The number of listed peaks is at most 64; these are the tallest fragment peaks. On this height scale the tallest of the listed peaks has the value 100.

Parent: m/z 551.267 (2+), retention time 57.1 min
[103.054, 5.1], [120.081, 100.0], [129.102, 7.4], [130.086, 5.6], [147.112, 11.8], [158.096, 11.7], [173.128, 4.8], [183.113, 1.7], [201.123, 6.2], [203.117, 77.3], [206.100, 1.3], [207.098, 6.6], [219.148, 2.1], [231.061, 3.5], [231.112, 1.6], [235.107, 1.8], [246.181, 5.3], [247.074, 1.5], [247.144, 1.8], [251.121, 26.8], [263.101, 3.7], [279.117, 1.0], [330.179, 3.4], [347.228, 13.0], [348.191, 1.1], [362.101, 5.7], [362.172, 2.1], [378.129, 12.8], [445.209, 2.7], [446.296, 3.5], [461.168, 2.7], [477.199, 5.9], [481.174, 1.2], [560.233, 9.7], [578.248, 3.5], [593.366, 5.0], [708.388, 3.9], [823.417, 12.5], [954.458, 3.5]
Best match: FMDDFVTVK, high
Chemical formula: C51H76N10O15S
Matched intensity: 68%
Bond coverage: 8 of 8
Protein: Lipoprotein (HMPREF9195_00249, A0AA87NRG9)
Position in protein: 675-683
Stretches of unproven order: none
Fragment ions: 147.112 (y1+), 246.181 (y2+), 347.228 (y3+), 446.296 (y4+), 593.366 (y5+), 708.388 (y6+), 823.417 (y7+), 954.458 (y8+), 279.117 (b2+), 129.102 (y1-H2O+), 130.086 (y1-NH3+), 251.121 (a2+), 173.128 (internal-VT-CO), 183.113 (internal-VT-H2O), 201.123 (internal-VT), 219.148 (internal-FV-CO), 231.061 (internal-DD), 235.107 (internal-DF-CO), 247.074 (internal-MD), 247.144 (internal-FV), 263.101 (internal-DF), 330.179 (internal-FVT-H2O), 348.191 (internal-FVT), 362.101 (internal-MDD), 362.172 (internal-DFV), 378.129 (internal-DDF), 477.199 (internal-DDFV), 120.081 (F immonium)

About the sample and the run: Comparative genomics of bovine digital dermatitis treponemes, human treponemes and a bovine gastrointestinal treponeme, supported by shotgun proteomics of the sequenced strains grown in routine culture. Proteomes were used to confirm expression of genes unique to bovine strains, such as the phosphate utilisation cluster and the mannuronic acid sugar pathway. The sample: material: cell pellet. Peptides were produced with trypsin as the protease. MS/MS acquired on Q Exactive.